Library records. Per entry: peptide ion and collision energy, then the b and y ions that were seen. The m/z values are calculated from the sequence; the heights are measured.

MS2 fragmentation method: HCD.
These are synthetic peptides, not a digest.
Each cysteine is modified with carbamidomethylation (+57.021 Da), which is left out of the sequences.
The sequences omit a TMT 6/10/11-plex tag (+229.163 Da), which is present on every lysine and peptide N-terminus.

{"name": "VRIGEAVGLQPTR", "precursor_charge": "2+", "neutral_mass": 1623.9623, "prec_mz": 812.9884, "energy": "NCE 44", "peaks": [[175.119, 1.00, "y1"], [276.167, 0.04, "y2"], [329.239, 0.44, "b1"], [373.219, 0.44, "y3"], [428.266, 0.14, "b6 2+"], [477.800, 0.20, "b7 2+"], [485.340, 0.25, "b2"], [501.278, 0.06, "y4"], [506.311, 0.63, "b8 2+"], [562.853, 0.14, "b9 2+"], [614.362, 0.05, "y5"], [626.882, 0.24, "b10 2+"], [648.873, 0.04, "y12 2+"], [655.445, 0.04, "b4"], [671.383, 0.12, "y6"], [770.452, 0.06, "y7"], [784.488, 0.28, "b5"], [841.489, 0.24, "y8"], [855.525, 0.11, "b6"], [954.593, 0.06, "b7"], [970.532, 0.04, "y9"], [1011.615, 0.28, "b8"], [1027.553, 0.17, "y10"], [1124.699, 0.13, "b9"], [1140.637, 0.17, "y11"], [1252.757, 0.11, "b10"]]}

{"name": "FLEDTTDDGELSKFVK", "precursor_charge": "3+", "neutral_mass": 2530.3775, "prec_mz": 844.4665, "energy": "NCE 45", "peaks": [[376.276, 0.44, "y1"], [377.239, 1.00, "b1"], [475.344, 0.16, "y2"], [490.323, 0.24, "b2"], [533.855, 0.02, "y5 2+"], [590.397, 0.03, "y6 2+"], [619.365, 0.19, "b3"], [622.413, 0.19, "y3"], [683.429, 0.05, "y8 2+"], [734.392, 0.44, "b4"], [740.942, 0.01, "y9 2+"], [835.440, 0.08, "b5"], [936.488, 0.03, "b6"], [979.670, 0.02, "y4"], [1051.515, 0.09, "b7"], [1066.703, 0.03, "y5"], [1166.542, 0.12, "b8"], [1223.563, 0.05, "b9"], [1352.605, 0.07, "b10"], [1465.690, 0.02, "b11"]]}

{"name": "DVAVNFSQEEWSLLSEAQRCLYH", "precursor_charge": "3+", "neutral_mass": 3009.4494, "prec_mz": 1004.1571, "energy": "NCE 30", "peaks": [[156.077, 1.00, "y1"], [319.140, 0.35, "y2"], [345.197, 0.10, "b1"], [432.224, 0.04, "y3"], [444.266, 0.10, "b2"], [474.229, 0.04, "y7 2+"], [515.303, 0.19, "b3"], [582.267, 0.06, "y9 2+"], [592.255, 0.04, "y4"], [614.371, 0.29, "b4"], [638.809, 0.04, "y10 2+"], [695.351, 0.02, "y11 2+"], [728.414, 0.25, "b5"], [738.867, 0.04, "y12 2+"], [748.356, 0.04, "y5"], [831.906, 0.04, "y13 2+"], [875.482, 0.19, "b6"], [947.452, 0.08, "y7"], [962.514, 0.10, "b7"], [1076.494, 0.06, "y8"], [1090.573, 0.06, "b8"], [1163.526, 0.19, "y9"], [1219.616, 0.06, "b9"], [1276.610, 0.10, "y10"], [1346.666, 0.04, "b21 2+"], [1348.658, 0.12, "b10"], [1389.694, 0.04, "y11"], [1428.197, 0.06, "b22 2+"], [1476.726, 0.06, "y12"]]}

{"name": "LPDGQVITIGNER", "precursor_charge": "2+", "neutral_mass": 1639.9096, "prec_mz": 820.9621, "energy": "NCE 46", "peaks": [[175.119, 0.83, "y1"], [304.162, 0.13, "y2"], [343.254, 1.00, "b1"], [418.204, 0.07, "y3"], [440.307, 0.03, "b2"], [475.226, 0.24, "y4"], [555.334, 0.33, "b3"], [588.310, 0.16, "y5"], [612.355, 0.13, "b4"], [689.358, 0.14, "y6"], [740.414, 0.49, "b5"], [802.442, 0.12, "y7"], [839.482, 0.14, "b6"], [901.510, 0.06, "y8"], [952.567, 0.04, "b7"], [1053.614, 0.01, "b8"], [1086.590, 0.35, "y10"], [1201.617, 0.04, "y11"], [1298.670, 0.10, "y12"]]}

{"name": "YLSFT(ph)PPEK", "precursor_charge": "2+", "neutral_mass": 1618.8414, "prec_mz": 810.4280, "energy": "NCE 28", "peaks": [[376.276, 0.06, "y1"], [393.234, 0.07, "b1"], [505.318, 0.01, "y2"], [506.318, 0.09, "b2"], [593.350, 0.05, "b3"], [602.371, 0.04, "y3"], [699.424, 1.00, "y4"], [740.418, 0.04, "b4"], [921.432, 0.02, "b5"], [1114.538, 0.02, "y7"]]}

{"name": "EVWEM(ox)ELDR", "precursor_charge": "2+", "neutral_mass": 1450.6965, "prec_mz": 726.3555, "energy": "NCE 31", "peaks": [[175.119, 1.00, "y1"], [290.146, 0.04, "y2"], [359.213, 0.40, "b1"], [403.230, 0.18, "y3"], [458.281, 0.43, "b2"], [532.273, 0.06, "y4"], [644.361, 0.23, "b3"], [679.308, 0.14, "y5"], [773.403, 0.44, "b4"], [920.439, 0.06, "b5"], [994.430, 0.17, "y7"], [1049.481, 0.21, "b6"], [1093.498, 0.18, "y8"], [1162.565, 0.05, "b7"], [1277.592, 0.36, "b8"]]}

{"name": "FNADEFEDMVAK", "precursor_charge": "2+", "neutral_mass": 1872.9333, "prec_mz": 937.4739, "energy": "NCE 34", "peaks": [[376.276, 0.73, "y1"], [377.239, 0.40, "b1"], [447.313, 0.82, "y2"], [491.282, 0.36, "b2"], [546.381, 0.28, "y3"], [562.319, 0.19, "b3"], [677.346, 0.59, "b4"], [677.422, 0.50, "y4"], [792.449, 0.28, "y5"], [806.388, 0.36, "b5"], [921.491, 0.17, "y6"], [953.457, 0.19, "b6"], [1068.560, 0.20, "y7"], [1082.499, 0.19, "b7"], [1197.526, 1.00, "b8"], [1312.629, 0.14, "y9"], [1328.567, 0.25, "b9"], [1383.666, 0.11, "y10"], [1427.635, 0.26, "b10"], [1497.709, 0.16, "y11"], [1498.672, 0.23, "b11"]]}

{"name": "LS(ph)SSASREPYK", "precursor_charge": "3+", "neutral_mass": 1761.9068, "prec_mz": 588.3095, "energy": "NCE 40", "peaks": [[318.700, 0.17, "y3 2+"], [343.254, 0.23, "b1"], [376.276, 0.61, "y1"], [461.271, 0.05, "y5 2+"], [504.787, 0.05, "y6 2+"], [539.339, 0.35, "y2"], [540.306, 0.19, "y7 2+"], [583.822, 0.06, "y8 2+"], [627.338, 0.25, "y9 2+"], [636.392, 1.00, "y3"], [765.434, 0.43, "y4"]]}

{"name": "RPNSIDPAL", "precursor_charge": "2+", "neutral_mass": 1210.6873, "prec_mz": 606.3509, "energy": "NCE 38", "peaks": [[203.139, 0.02, "y2"], [300.192, 0.07, "y3"], [342.703, 0.04, "b4 2+"], [386.271, 0.03, "b1"], [399.245, 0.03, "b5 2+"], [456.759, 1.00, "b6 2+"], [505.285, 0.08, "b7 2+"], [540.804, 0.04, "b8 2+"], [912.510, 0.05, "b6"]]}

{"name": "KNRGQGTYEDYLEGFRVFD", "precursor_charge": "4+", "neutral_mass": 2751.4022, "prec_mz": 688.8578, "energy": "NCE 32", "peaks": [[134.045, 0.02, "y1"], [281.113, 0.03, "y2"], [429.290, 0.01, "b3 2+"], [455.266, 0.03, "b8 3+"], [498.281, 0.06, "b9 3+"], [536.283, 0.08, "y4"], [536.623, 0.74, "b10 3+"], [590.977, 0.18, "b11 3+"], [600.864, 0.02, "b7 2+"], [628.672, 0.04, "b12 3+"], [671.686, 0.04, "b13 3+"], [682.396, 0.07, "b8 2+"], [683.351, 0.06, "y5"], [740.373, 0.37, "y6"], [746.917, 0.06, "b9 2+"], [791.750, 0.07, "b16 3+"], [804.431, 1.00, "b10 2+"], [824.773, 0.03, "b17 3+"], [869.415, 0.43, "y7"], [885.962, 0.43, "b11 2+"], [942.504, 0.07, "b12 2+"], [982.499, 0.12, "y8"], [1145.563, 0.03, "y9"], [1260.589, 0.01, "y10"]]}

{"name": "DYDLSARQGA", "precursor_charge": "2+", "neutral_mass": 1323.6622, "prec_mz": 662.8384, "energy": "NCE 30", "peaks": [[147.076, 0.03, "y2"], [275.135, 0.07, "y3"], [345.197, 0.36, "b1"], [431.236, 0.03, "y4"], [502.273, 0.04, "y5"], [508.260, 0.10, "b2"], [525.775, 0.57, "b7 2+"], [589.305, 0.11, "y6"], [589.804, 0.12, "b8 2+"], [618.315, 0.15, "b9 2+"], [623.287, 1.00, "b3"], [702.389, 0.97, "y7"], [736.371, 0.21, "b4"], [817.416, 0.08, "y8"], [823.404, 0.23, "b5"], [894.441, 0.13, "b6"], [980.480, 0.30, "y9"]]}

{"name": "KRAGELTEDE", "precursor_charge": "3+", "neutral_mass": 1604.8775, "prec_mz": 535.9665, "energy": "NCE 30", "peaks": [[148.060, 0.57, "y1"], [263.087, 0.43, "y2"], [500.819, 0.14, "b5 2+"], [557.361, 0.14, "b6 2+"], [607.885, 0.29, "b7 2+"], [672.406, 1.00, "b8 2+"], [729.919, 1.00, "b9 2+"]]}

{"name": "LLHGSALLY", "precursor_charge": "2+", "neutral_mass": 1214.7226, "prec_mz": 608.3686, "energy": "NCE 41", "peaks": [[182.081, 0.09, "y1"], [295.165, 0.03, "y2"], [325.713, 0.49, "b4 2+"], [343.254, 0.15, "b1"], [369.229, 1.00, "b5 2+"], [404.748, 0.35, "b6 2+"], [456.338, 0.48, "b2"], [593.397, 0.16, "b3"], [650.419, 0.06, "b4"], [737.451, 0.15, "b5"], [808.488, 0.16, "b6"], [921.572, 0.03, "b7"]]}

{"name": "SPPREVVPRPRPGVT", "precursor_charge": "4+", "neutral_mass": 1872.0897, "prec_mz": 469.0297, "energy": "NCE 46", "peaks": [[120.066, 0.23, "y1"], [219.134, 0.02, "y2"], [317.202, 1.00, "b1"], [334.208, 0.14, "b4 2+"], [373.208, 0.05, "y4"], [398.729, 0.27, "b5 2+"], [414.255, 0.05, "b2"], [416.586, 0.08, "b9 3+"], [440.262, 0.07, "y8 2+"], [448.264, 0.28, "b6 2+"], [448.936, 0.03, "b10 3+"], [454.937, 0.02, "y12 3+"], [487.288, 0.06, "y13 3+"], [489.796, 0.03, "y9 2+"], [497.798, 0.21, "b7 2+"], [519.639, 0.02, "y14 3+"], [533.321, 0.02, "b12 3+"], [539.330, 0.07, "y10 2+"], [546.324, 0.04, "b8 2+"], [552.328, 0.03, "b13 3+"], [585.351, 0.02, "b14 3+"], [603.851, 0.07, "y11 2+"], [624.375, 0.01, "b9 2+"], [626.362, 0.19, "y6"], [672.901, 0.03, "b10 2+"], [879.516, 0.03, "y8"], [994.588, 0.01, "b7"]]}